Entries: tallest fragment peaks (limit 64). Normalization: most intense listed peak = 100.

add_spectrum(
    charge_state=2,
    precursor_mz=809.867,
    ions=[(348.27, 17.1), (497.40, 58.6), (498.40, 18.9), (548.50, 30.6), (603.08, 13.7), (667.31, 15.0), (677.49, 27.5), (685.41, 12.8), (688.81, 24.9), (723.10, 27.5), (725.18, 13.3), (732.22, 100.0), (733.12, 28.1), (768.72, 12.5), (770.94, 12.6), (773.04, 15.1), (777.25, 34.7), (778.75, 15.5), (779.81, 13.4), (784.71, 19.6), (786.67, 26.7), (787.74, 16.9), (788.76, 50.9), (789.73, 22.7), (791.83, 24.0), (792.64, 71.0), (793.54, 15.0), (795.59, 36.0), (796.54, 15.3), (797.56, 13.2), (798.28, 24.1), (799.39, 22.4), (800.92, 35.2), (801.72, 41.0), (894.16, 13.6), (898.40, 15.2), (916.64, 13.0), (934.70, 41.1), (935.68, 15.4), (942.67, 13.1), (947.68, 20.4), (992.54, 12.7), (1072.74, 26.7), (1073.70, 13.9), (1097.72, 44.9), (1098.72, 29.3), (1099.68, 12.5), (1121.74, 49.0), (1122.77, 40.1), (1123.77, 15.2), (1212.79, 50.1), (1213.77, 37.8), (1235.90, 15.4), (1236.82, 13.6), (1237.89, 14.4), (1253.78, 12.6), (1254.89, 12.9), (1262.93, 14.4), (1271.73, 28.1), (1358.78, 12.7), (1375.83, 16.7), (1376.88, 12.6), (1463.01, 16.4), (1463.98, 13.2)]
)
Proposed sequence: GVSYDYQEESLSNK [0.99]
PTMs: none | Elemental formula: C69H103N17O28 | Theoretical neutral mass: 1617.7158 Da | Intensity explained: 37% | Order not fixed by the main ion series: G1-V2, Q7-E8, S10-L11, N13-K14
Annotated peaks:
348.27: y3
548.50: y5
677.49: y6
685.41: b6
732.22: y12²⁺
795.59: b7-H2O
800.92: prec-H2O²⁺
916.64: y8-H2O
934.70: y8
935.68: y8 iso1
942.67: b8
1097.72: y9
1098.72: y9 iso1
1212.79: y10
1213.77: y10 iso1
1253.78: b11-H2O
1271.73: b11
1358.78: b12
1375.83: y11
1376.88: y11 iso1

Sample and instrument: The origin of the sample is Selaginella moellendorffii. Sample details: run type: fraction series; material: green tissue; extract: native protein extract, size exclusion chromatography; fraction: SEC fraction 26. Proteins were subjected to digestion with trypsin. Measured on Orbitrap Fusion Lumos. Low-resolution MS/MS; allow 0.5 m/z on fragment masses.